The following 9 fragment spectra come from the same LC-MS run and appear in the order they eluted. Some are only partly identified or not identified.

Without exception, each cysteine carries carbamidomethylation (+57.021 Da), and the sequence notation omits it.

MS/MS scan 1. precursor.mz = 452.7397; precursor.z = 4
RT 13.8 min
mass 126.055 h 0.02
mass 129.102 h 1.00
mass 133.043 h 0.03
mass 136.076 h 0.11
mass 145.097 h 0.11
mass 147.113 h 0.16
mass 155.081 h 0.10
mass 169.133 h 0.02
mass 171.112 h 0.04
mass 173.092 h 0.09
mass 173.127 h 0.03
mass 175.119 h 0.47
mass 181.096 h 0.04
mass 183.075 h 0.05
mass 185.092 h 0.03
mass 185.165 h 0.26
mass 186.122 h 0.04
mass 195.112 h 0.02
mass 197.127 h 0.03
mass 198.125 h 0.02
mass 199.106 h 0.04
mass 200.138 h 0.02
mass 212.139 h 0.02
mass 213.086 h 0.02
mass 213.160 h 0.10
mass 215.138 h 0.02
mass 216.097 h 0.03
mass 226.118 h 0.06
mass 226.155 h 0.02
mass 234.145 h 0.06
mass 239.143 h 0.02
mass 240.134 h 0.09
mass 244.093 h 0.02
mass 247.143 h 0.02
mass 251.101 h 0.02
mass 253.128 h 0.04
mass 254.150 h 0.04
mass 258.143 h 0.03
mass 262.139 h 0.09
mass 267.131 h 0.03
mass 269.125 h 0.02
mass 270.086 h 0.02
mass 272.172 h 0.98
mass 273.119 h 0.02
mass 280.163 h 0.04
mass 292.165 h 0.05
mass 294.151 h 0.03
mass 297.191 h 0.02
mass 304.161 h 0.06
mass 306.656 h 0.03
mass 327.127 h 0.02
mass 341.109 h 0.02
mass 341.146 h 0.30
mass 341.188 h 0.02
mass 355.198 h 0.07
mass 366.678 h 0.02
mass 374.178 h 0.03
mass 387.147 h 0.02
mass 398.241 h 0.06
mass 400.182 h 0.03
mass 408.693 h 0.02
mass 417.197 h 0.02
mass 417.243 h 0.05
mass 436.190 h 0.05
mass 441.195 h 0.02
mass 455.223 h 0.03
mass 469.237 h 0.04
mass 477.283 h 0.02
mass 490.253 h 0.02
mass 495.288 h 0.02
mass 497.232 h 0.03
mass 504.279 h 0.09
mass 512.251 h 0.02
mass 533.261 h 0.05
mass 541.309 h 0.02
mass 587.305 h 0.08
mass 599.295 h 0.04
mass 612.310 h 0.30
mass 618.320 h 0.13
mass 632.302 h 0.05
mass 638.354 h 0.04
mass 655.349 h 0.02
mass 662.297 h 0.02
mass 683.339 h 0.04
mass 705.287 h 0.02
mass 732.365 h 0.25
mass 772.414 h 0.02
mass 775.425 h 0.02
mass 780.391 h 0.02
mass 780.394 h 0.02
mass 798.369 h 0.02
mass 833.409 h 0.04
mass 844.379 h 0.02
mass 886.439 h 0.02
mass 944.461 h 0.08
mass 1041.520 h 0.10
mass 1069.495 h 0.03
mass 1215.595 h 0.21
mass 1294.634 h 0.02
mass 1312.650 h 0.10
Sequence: AKPTPPPSRPSGTPSSDK via the M+1 peak (0.90)
Mods: none | Source protein: Microtubule-associated protein (MAP4, A0A8C0P3H4)
Ion assignments: 129.102: y1-H2O, 147.113: y1, 200.138: b2, 239.143: b5-H2O^2, 262.139: y2, 267.131: y5^2, 280.163: b3-NH3, 297.191: b3, 398.241: b4, 477.283: b5-H2O, 495.288: b5, 533.261: y5, 599.295: y12-H2O^2, 1215.595: y12, 1294.634: y13-H2O, 1312.650: y13

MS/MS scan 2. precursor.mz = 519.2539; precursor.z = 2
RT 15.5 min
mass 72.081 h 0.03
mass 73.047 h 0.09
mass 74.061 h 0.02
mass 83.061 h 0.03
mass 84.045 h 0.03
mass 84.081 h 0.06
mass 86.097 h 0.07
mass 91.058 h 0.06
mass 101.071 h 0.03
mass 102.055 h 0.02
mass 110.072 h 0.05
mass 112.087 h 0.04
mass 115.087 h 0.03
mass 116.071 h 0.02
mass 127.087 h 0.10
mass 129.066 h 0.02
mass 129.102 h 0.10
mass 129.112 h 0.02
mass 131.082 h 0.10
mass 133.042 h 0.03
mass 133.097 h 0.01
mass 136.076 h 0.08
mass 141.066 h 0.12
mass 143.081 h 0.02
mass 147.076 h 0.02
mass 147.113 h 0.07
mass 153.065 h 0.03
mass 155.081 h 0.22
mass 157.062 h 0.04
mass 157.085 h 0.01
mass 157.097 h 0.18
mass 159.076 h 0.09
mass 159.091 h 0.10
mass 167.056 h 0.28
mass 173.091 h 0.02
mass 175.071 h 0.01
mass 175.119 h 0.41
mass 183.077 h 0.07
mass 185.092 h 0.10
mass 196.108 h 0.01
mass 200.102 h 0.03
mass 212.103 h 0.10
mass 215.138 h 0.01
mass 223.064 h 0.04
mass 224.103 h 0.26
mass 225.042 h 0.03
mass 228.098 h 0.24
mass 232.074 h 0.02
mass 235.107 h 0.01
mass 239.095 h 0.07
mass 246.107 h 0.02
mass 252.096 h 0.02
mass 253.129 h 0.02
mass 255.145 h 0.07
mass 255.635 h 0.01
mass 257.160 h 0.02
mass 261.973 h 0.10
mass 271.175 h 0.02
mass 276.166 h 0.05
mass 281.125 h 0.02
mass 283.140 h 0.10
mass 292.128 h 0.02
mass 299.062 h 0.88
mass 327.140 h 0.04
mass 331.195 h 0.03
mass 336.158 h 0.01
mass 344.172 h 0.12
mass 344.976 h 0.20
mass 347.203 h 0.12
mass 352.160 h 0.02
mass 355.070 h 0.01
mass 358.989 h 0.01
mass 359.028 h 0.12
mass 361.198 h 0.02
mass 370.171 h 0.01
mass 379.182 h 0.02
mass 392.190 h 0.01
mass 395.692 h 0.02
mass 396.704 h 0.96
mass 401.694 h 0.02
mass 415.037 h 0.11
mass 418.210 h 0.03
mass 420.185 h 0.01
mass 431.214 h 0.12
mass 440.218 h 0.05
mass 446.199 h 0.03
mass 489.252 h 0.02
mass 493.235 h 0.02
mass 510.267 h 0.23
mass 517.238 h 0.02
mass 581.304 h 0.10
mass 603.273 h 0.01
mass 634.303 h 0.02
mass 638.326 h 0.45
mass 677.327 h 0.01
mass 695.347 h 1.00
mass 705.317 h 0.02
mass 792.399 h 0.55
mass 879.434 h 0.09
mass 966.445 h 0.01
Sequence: ASSPGGAYATR (0.99)
Mods: none
Ion assignments: 74.061: T immonium, 101.071: int GA-CO, 112.087: R-NH3 immonium, 127.087: int PG-CO, 129.066: int GA, 129.112: R immonium, 131.082: a2, 136.076: Y immonium, 141.066: b2-H2O, 147.076: int SS-CO, 155.081: int PG, 157.062: int SS-H2O, 157.097: int SP-CO, 159.076: b2, 173.091: int AT, 175.071: int SS, 175.119: y1, 185.092: int SP, 212.103: int PGG, 228.098: b3-H2O, 235.107: int AY, 246.107: b3, 276.166: y2, 283.140: int PGGA, 292.128: int GAY, 336.158: int YAT, 347.203: y3, 396.704: y8^2, 431.214: y9-H2O^2, 440.218: y9^2, 446.199: int PGGAY, 493.235: y4-NH3, 510.267: y4, 517.238: int PGGAYA, 581.304: y5, 638.326: y6, 695.347: y7, 792.399: y8, 879.434: y9

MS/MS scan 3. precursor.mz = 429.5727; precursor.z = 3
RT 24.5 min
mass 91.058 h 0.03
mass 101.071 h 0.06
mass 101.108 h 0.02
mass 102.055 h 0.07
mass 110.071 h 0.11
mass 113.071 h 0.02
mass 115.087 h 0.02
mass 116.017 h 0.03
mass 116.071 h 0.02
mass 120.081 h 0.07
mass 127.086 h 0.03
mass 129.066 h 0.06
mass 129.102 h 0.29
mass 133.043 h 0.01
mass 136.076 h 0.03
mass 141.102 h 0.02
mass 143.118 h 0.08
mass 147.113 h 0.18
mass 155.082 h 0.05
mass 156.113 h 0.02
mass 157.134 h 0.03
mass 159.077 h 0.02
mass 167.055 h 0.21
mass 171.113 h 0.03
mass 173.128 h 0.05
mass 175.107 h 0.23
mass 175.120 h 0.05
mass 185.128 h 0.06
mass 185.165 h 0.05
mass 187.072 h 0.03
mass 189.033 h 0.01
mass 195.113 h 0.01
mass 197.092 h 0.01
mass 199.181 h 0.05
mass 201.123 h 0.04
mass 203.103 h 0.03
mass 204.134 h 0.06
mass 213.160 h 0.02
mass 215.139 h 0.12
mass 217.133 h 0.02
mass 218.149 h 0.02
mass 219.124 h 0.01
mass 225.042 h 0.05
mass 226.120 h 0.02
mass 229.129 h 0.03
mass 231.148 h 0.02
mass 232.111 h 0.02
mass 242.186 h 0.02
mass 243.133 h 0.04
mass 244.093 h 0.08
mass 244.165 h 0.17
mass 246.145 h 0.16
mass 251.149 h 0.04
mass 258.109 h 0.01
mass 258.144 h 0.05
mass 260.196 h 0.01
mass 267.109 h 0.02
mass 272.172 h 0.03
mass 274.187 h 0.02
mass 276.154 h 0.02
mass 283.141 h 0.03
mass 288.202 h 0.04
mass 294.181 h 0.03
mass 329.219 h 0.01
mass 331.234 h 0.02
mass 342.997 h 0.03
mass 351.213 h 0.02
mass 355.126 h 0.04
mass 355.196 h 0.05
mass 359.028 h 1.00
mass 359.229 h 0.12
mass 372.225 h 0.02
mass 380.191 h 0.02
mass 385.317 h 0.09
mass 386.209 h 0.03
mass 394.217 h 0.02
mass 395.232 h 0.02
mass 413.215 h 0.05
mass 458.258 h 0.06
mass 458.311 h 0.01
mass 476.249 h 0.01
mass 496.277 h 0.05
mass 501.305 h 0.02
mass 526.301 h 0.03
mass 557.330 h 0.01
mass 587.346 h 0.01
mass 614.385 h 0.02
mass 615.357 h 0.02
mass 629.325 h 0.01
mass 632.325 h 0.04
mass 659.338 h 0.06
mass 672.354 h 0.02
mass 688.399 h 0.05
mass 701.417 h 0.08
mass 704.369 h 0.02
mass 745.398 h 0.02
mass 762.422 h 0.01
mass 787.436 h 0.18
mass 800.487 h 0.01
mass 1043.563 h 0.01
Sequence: LEGADVSLKEPK via the M+1 peak (0.90)
Mods: none | Source protein: AHNAK nucleoprotein (AHNAK, A0A8C0MJ24)
Ion assignments: 101.108: K immonium, 102.055: E immonium, 129.102: y1-H2O, 147.113: y1, 215.139: a2, 243.133: b2, 244.165: y2, 351.213: y6^2, 355.196: y3-H2O, 458.258: y8^2, 501.305: y4, 614.385: y5, 701.417: y6, 800.487: y7, 1043.563: y10

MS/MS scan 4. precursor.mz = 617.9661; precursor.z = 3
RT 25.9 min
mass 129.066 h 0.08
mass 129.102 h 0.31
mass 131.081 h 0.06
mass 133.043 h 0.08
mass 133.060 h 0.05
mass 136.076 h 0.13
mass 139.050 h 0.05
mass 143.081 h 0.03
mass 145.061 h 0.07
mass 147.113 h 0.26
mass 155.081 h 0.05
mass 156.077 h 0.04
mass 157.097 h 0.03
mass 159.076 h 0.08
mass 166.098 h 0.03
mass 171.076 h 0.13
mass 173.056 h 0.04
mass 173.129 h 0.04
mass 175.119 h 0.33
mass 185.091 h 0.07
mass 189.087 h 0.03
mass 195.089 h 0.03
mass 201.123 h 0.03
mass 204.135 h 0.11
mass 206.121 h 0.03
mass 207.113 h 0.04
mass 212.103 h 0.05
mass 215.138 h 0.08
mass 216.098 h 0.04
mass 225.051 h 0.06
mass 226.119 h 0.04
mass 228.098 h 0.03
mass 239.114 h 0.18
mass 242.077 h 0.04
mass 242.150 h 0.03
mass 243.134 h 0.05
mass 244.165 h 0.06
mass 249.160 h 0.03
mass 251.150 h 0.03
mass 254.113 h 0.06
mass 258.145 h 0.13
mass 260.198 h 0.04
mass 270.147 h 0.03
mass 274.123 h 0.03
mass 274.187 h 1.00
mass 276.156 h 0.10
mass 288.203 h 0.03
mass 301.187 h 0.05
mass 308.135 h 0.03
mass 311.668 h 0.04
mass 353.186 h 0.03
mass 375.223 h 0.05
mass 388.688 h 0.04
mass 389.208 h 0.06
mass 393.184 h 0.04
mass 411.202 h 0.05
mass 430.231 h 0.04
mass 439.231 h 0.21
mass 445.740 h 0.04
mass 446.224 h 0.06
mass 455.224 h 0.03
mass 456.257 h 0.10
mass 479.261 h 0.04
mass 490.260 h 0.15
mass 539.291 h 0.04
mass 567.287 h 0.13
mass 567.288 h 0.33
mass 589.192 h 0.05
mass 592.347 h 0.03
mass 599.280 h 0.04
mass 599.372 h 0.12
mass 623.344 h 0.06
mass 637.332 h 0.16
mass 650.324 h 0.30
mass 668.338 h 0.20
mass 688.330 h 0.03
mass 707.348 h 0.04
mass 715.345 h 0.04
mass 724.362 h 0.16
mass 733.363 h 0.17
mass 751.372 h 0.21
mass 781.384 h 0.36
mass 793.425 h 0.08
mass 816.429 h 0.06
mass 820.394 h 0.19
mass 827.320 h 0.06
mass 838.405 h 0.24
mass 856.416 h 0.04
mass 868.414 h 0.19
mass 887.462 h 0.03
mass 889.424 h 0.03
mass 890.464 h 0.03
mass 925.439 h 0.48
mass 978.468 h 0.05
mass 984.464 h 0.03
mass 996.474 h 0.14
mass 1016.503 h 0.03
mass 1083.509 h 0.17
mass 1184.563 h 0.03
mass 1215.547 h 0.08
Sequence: HASLQTTSTGSGSFTDVR (0.75); alternatively another sequence or form (0.25)
Ion assignments: 175.119: y1, 274.187: y2, 389.208: y3, 430.231: int SLQT, 455.224: b9-H2O^2, 490.260: y4, 599.280: b13-H2O^2, 637.332: y5, 724.362: y6, 781.384: y7, 868.414: y8, 925.439: y9, 984.464: b10, 1215.547: b13

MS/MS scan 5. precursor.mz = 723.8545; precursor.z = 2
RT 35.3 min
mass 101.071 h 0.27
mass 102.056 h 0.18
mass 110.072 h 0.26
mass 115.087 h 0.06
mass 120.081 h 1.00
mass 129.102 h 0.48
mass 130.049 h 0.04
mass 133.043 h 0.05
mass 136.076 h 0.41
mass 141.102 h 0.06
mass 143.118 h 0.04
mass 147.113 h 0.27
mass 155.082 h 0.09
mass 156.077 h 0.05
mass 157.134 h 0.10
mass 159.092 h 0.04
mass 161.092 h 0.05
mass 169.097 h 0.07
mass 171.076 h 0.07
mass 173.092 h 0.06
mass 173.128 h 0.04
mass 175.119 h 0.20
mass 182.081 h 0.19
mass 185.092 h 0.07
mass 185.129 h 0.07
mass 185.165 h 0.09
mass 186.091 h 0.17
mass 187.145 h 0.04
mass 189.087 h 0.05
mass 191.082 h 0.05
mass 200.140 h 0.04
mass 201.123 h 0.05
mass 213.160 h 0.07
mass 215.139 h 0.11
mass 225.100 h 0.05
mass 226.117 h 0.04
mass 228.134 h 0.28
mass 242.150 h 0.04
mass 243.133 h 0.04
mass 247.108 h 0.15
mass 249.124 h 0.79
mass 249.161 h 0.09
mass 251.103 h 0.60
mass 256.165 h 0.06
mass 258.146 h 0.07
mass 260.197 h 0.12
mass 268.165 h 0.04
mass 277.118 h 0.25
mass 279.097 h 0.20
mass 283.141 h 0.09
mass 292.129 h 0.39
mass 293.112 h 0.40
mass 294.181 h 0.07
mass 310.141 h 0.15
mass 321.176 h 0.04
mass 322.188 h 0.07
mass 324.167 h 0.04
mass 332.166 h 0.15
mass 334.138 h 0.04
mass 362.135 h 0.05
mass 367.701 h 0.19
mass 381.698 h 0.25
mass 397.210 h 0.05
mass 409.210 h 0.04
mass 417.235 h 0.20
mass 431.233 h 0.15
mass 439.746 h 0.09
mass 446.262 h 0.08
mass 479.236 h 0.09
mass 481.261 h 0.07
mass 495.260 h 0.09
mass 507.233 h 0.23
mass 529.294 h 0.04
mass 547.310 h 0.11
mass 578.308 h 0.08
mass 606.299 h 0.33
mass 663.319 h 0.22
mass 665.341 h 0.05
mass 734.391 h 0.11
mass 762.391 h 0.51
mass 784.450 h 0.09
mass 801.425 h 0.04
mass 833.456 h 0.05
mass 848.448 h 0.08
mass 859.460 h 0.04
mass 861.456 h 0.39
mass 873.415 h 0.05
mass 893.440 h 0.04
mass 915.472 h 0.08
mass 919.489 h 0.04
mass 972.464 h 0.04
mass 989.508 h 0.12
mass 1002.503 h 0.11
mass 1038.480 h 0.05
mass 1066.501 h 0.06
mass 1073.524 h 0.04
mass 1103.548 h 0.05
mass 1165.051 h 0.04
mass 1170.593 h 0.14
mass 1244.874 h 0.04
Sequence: FEPGQSHVGVVQY (0.60); alternatively another sequence or form (0.40)
Ion assignments: 101.071: Q immonium, 102.056: E immonium, 110.072: H immonium, 120.081: F immonium, 136.076: Y immonium, 182.081: y1, 249.124: a2, 256.165: int VGV, 277.118: b2, 283.141: int PGQ, 292.129: y2-H2O, 293.112: y2-NH3, 310.141: y2, 324.167: int SHV, 409.210: y3, 507.233: int PGQSH, 606.299: int PGQSHV, 801.425: y7, 1038.480: b10, 1073.524: y10, 1170.593: y11

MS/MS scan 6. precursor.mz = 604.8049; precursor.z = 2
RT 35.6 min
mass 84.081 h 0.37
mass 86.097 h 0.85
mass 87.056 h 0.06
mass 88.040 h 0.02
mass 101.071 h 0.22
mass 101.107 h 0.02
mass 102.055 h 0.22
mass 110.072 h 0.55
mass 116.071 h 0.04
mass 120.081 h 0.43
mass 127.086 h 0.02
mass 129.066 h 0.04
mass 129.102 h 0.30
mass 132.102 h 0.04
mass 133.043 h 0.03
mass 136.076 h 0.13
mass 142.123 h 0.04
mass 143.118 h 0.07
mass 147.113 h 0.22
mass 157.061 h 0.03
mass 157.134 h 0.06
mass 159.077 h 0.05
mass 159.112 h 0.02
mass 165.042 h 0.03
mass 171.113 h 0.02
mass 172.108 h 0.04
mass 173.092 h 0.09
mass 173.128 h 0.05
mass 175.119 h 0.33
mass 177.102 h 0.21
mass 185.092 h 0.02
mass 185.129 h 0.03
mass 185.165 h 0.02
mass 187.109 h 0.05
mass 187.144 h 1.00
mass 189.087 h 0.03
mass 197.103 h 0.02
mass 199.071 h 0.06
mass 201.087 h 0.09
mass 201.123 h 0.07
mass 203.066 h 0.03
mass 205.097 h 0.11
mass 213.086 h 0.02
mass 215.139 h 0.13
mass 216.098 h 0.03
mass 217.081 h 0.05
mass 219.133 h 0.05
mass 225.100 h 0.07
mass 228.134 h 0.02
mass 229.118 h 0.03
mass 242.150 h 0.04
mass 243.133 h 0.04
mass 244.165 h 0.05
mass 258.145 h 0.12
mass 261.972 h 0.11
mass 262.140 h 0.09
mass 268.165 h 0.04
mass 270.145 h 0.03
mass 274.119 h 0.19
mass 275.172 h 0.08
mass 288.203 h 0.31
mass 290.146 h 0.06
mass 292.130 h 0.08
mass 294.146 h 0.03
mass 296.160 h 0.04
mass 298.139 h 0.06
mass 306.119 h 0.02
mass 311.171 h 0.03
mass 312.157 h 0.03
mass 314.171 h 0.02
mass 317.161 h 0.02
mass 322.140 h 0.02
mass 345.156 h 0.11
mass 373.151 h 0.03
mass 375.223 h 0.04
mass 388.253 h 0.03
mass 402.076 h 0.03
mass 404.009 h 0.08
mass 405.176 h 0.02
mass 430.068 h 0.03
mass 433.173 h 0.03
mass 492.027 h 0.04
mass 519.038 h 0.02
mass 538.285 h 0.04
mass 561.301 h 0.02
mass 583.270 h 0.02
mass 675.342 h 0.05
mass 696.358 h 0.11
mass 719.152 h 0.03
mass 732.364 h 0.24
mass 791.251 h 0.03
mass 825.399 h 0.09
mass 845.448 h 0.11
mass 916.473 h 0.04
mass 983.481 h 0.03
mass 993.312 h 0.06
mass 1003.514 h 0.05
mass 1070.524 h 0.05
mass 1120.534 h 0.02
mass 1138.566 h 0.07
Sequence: GFSALGNASDIR via the M+1 peak (0.90)
Mods: none
Ion assignments: 86.097: L/I immonium, 87.056: N immonium, 88.040: D immonium, 120.081: F immonium, 175.119: y1, 177.102: a2, 205.097: b2, 242.150: int ALG, 274.119: b3-H2O, 288.203: y2, 292.130: b3, 345.156: b4-H2O, 561.301: y5, 675.342: y6, 732.364: y7, 845.448: y8, 1003.514: y10

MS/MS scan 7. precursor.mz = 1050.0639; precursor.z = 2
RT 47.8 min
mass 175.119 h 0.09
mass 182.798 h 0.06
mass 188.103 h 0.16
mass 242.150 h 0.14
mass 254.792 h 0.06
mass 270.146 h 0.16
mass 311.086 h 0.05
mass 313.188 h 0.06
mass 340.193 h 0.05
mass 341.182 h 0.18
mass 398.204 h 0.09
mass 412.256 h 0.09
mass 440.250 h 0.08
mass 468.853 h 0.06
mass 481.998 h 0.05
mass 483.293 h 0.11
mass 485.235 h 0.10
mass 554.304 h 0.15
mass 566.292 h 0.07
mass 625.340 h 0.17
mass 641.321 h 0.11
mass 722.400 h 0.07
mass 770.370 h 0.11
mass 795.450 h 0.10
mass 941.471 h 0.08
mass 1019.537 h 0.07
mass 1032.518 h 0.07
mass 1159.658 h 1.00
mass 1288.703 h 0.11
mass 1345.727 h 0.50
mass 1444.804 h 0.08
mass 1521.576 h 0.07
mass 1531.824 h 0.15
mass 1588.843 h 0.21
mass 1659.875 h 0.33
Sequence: GLP[Oxidation]GVAGSVGEPGPLGIAGPPGAR (0.70); alternatively another sequence or form (0.30)
Ion assignments: 175.119: y1, 242.150: int GIA, 270.146: int P[Oxidation]GV, 313.188: a4, 341.182: b4, 398.204: int P[Oxidation]GVAG, 412.256: a5, 440.250: b5, 485.235: int P[Oxidation]GVAGS, 554.304: y6, 625.340: y7, 795.450: y9, 1159.658: y13, 1288.703: y14, 1345.727: y15, 1444.804: y16, 1531.824: y17, 1588.843: y18, 1659.875: y19

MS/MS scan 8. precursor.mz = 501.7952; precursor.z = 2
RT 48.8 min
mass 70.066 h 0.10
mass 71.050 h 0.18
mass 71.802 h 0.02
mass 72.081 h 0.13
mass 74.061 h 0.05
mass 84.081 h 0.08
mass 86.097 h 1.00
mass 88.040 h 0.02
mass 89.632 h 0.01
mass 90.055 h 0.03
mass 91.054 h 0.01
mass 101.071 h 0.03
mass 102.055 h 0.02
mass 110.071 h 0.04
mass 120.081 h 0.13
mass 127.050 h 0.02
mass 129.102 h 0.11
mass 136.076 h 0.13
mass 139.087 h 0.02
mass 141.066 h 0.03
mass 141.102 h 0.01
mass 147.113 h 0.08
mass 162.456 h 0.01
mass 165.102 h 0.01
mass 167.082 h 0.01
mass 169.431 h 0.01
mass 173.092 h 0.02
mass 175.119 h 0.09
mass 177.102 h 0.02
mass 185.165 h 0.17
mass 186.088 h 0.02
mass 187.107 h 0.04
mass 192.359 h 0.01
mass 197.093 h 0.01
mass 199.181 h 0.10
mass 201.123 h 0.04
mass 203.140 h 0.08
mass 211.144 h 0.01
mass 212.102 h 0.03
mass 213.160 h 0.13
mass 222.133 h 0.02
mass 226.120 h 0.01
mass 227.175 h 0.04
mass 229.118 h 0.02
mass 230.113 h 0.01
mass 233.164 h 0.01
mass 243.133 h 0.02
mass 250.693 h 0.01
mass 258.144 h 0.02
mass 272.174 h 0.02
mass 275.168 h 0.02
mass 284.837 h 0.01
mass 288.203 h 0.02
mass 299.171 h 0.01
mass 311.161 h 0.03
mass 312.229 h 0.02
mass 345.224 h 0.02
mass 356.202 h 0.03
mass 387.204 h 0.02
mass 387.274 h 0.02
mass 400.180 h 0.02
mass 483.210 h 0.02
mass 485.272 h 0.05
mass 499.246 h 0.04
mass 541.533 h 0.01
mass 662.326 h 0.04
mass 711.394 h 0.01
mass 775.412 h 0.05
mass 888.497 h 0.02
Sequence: ILLCDVLR via the M+1 peak (0.80); alternatively another sequence or form (0.20)
Ion assignments: 72.081: V immonium, 86.097: L/I immonium, 88.040: D immonium, 175.119: y1, 185.165: int VL-CO, 199.181: a2, 213.160: int VL, 227.175: b2, 288.203: y2, 387.204: int LLC, 387.274: y3, 485.272: y4-NH3, 662.326: y5, 775.412: y6, 888.497: y7

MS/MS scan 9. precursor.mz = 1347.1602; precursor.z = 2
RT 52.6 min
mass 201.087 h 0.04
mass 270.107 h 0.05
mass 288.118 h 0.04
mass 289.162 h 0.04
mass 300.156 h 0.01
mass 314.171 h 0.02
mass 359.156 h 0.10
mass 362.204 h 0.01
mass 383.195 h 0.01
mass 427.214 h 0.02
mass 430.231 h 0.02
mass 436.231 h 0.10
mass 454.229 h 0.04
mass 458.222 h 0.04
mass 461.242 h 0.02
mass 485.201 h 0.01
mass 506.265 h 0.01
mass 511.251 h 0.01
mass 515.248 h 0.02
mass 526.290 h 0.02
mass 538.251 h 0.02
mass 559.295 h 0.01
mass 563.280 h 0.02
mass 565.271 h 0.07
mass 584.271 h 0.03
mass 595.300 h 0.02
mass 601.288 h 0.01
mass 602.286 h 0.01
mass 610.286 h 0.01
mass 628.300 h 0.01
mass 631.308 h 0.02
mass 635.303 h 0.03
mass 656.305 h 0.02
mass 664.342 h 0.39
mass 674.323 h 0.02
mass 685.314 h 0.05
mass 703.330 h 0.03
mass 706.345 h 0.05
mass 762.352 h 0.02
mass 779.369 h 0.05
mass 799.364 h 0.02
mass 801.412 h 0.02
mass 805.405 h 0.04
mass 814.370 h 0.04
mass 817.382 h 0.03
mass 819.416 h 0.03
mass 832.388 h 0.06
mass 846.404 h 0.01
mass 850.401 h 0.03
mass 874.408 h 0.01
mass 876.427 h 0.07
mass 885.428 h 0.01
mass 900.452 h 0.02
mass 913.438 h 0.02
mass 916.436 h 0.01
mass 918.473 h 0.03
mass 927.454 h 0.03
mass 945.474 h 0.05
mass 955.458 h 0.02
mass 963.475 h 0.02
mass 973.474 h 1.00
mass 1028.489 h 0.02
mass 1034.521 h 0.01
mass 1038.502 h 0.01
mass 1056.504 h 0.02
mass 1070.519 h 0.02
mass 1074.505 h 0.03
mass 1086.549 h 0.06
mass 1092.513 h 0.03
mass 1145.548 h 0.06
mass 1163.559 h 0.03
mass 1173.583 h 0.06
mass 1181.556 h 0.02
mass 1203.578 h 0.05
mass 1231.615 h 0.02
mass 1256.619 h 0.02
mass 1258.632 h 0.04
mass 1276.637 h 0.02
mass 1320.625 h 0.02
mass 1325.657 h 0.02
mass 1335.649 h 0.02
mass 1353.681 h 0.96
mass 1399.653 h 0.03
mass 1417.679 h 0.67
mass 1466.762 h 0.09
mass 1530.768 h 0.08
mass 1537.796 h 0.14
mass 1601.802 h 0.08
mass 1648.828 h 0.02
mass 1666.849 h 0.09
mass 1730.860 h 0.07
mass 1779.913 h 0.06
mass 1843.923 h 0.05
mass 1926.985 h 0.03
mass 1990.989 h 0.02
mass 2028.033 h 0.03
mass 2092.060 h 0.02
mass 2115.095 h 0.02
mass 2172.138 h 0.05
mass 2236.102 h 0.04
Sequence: GTEAVGSTFLEAIPM[Oxidation]SLPPDVEFNR (0.98)
Mods: oxidation on M15 | Source protein: Alpha-1-antiproteinase (SERPINA1, P34955)
Ion assignments: 201.087: int EA, 270.107: b3-H2O, 288.118: b3, 289.162: y2, 300.156: int EAV, 314.171: int LEA, 359.156: b4, 430.231: a5, 436.231: y3, 458.222: b5, 461.242: int FLEA, 515.248: b6, 538.251: int PPDVE, 565.271: y4, 584.271: b7-H2O, 602.286: b7, 664.342: y5, 685.314: b8-H2O, 703.330: b8, 762.352: y6-NH3, 779.369: y6, 801.412: y14^2, 832.388: b9-H2O, 850.401: b9, 876.427: y7, 945.474: b10-H2O, 955.458: y8-H2O, 963.475: b10, 973.474: y8, 1074.505: b11-H2O, 1086.549: y9, 1092.513: b11, 1145.548: b12-H2O, 1163.559: b12, 1173.583: y10, 1258.632: b13-H2O, 1276.637: b13, 1320.625: y11, 1353.681: y12-CH4SO, 1399.653: y12-H2O, 1417.679: y12, 1466.762: y13-CH4SO, 1530.768: y13, 1537.796: y14-CH4SO, 1601.802: y14, 1666.849: y15-CH4SO, 1730.860: y15, 1843.923: y16, 1926.985: y17-CH4SO, 1990.989: y17, 2028.033: y18-CH4SO, 2092.060: y18, 2236.102: y20

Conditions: This sample is of Canis lupus familiaris origin. The study asks how infection with canid alphaherpesvirus 1 changes canine adipose-derived mesenchymal stem cells. Cells from six donor dogs were left uninfected or infected, and the proteins they secreted into serum-free medium over 48 hours were profiled by label-free LC-MS/MS. The protein sample was treated with trypsin for digestion. Data were collected on Q Exactive Plus.